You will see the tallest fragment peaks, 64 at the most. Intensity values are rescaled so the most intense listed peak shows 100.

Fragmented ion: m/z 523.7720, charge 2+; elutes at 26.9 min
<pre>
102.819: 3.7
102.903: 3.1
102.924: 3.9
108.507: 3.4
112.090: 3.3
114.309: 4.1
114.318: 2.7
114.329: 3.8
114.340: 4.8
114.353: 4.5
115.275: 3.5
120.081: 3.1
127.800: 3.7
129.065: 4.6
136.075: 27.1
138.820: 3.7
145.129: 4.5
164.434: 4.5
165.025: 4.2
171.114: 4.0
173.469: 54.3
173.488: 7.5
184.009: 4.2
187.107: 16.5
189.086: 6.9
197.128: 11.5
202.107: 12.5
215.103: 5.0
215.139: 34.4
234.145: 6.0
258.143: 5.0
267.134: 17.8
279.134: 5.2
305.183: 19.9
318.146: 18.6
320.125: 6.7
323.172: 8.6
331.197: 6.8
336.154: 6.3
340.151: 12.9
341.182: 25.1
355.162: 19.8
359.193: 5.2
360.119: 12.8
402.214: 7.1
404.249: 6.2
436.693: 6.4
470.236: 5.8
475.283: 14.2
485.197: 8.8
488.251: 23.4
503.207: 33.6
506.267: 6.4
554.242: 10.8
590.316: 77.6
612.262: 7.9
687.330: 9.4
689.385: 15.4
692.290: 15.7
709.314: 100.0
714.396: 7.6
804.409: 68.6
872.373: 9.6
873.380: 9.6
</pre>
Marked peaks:
234.145  y2
305.183  y3
404.249  y4
475.283  y5
590.316  y6
689.385  y7
804.409  y8
340.151  b3-H2O
554.242  b5-H2O
215.139  a2
258.143  VAS internal
Best candidate: EIDVDAVASK - 0.99
Mods: none
Calculated monoisotopic mass: 1045.5292 Da
Bonds covered: 7 of 9
From protein: Carbamoyl phosphate synthase arginine-specific large chain, mitochondrial (arg4, B6JVJ9)
Location: 796-805

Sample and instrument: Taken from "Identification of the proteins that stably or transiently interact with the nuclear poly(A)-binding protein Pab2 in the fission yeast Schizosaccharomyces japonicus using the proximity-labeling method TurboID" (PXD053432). Sample from Schizosaccharomyces japonicus. Recorded for this sample: material: vegetative cells; genotype: parental strain (untagged); treatment: no bait (parental control); extract: streptavidin enrichment of biotinylated proteins. The proteins had been digested by trypsin. Run on Orbitrap Fusion, fragmented with HCD.